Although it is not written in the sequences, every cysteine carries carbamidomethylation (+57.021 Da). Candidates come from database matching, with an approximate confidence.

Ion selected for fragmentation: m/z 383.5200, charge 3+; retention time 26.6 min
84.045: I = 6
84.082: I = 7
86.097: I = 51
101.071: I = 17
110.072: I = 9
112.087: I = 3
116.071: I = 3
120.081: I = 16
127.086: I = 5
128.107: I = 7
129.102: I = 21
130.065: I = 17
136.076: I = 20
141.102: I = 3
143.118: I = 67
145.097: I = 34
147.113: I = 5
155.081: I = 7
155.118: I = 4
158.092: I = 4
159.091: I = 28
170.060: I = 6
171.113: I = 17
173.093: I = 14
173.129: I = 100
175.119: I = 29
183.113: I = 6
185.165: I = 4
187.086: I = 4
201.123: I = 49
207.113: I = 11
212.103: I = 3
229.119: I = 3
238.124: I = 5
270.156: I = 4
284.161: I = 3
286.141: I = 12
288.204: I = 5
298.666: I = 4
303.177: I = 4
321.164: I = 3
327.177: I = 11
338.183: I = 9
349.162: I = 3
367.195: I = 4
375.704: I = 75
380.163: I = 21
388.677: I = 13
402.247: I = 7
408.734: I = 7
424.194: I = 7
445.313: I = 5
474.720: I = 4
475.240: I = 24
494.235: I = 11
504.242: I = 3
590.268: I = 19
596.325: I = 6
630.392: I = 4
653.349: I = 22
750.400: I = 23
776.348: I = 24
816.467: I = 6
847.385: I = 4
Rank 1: TVTAWDHYR
Confidence in the match: confident, 99%
Modifications: none | Theoretical neutral mass: 1147.5411 Da | Matched intensity: 47% | Cleavages seen: 7 of 8 | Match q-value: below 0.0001 | From protein: Integral membrane protein (FRAAL0036, Q0RUM0) | Protein positions: 336-344 | Precursor neutral mass: 1147.538 Da | Residues whose order the peaks leave open: T1-V2
Fragment annotation:
110.072 imm(H)
112.087 imm(R-NH3)
136.076 imm(Y)
145.097 internal-TA-CO
155.081 internal-TA-H2O
158.092 y1-NH3
159.091 imm(W)
173.093 internal-TA
173.129 a2
175.119 y1
183.113 b2-H2O
201.123 b2
238.124 y3²⁺
284.161 b3-H2O
338.183 y2
380.163 y5-NH3²⁺
388.677 y5²⁺
424.194 y6²⁺
474.720 y7²⁺
475.240 y3
590.268 y4
776.348 y5
847.385 y6
Likely interfering peptide: GLDIPGGHVQR, charge 3, m/z 383.54; its peaks: b2 171.113, b3 286.141, y2 303.177, y3 402.247, y5 596.325, y6 653.349, y7 750.400

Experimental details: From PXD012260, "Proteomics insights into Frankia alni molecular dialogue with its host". Taxon: Frankia alni ACN14a. Sample details: strain: ACN14a. Proteolytic enzyme: trypsin. Instrument = Q Exactive.